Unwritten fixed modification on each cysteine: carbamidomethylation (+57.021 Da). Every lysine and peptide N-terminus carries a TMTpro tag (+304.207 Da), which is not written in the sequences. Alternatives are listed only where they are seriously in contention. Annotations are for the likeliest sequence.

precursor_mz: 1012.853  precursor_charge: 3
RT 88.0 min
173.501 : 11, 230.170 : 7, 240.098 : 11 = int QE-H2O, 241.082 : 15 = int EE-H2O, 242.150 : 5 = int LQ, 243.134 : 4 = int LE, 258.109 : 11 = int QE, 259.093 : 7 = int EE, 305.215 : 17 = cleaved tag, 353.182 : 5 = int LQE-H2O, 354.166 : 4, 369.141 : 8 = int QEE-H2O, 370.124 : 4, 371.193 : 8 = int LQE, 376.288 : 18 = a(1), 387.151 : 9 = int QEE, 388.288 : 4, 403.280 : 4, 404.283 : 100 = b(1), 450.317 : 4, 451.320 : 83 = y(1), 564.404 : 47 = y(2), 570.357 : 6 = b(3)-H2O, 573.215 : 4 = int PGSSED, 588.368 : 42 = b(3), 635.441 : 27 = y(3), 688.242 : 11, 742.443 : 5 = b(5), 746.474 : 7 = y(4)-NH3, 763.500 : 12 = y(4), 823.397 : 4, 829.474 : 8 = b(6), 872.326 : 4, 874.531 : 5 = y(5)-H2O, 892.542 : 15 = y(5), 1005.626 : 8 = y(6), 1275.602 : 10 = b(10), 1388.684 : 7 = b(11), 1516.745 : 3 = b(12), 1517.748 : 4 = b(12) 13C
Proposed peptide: VPSPGSSEDDLQEEEQLEQAIK
Posterior probability: 99%
PTMs: only the fixed ones
Formula: C117[13C]14H212N28[15N]4O49
Calculated mass: 3035.5432 Da
Matched intensity: 90%
Backbone bonds with an ion: 13 of 21

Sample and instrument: Sample origin: Rattus norvegicus. Sample details: material: whole brain. Proteins were digested with trypsin. Note that the data were acquired on Orbitrap Fusion with HCD fragmentation.